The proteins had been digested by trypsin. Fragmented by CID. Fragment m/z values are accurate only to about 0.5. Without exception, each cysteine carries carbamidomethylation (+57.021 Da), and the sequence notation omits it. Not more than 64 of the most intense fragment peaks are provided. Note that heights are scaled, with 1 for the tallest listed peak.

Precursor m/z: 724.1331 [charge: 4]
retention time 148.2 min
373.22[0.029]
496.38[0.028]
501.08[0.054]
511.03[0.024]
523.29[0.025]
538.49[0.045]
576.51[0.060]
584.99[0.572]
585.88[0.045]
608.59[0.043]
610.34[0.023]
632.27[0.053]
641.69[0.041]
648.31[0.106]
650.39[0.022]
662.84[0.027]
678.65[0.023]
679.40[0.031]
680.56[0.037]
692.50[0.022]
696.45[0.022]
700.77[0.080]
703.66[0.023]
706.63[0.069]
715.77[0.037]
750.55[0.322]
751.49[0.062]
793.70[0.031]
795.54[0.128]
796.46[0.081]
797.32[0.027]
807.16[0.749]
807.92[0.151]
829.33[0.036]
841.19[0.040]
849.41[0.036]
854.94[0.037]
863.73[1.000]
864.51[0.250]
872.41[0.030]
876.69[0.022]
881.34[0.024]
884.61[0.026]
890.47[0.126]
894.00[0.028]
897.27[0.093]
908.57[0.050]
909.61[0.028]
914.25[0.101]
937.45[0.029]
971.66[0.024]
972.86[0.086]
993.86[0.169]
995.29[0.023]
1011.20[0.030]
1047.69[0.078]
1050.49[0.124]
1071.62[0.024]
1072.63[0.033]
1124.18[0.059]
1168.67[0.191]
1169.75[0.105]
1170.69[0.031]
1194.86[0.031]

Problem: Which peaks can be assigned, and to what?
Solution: 373.22 (y3); 584.99 (y9++); 648.31 (y5); 750.55 (b13++); 795.54 (y6); 796.46 (y6 M+1); 807.16 (b14++); 863.73 (b15++); 890.47 (y7-H2O or b22+++); 993.86 (b17++); 1050.49 (b18++); 1071.62 (y8); 1168.67 (y9); 1169.75 (y9 M+1)

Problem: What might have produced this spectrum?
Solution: LSNEHDHLDIPIDLLPYLFFQFAK(+8)
Posterior probability: 99%
Next best: none

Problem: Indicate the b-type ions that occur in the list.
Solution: b13, b14, b15, b17 and b18.

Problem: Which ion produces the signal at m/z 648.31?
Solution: Peak m/z 648.31 -> y5: the last 5 residues (FQFAK), charge 1+.

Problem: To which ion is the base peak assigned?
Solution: The ion b15++ gives the peak at m/z 863.73; it corresponds to the first 15 residues (LSNEHDHLDIPIDLL), charge 2+.

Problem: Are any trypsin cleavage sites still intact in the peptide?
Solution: No.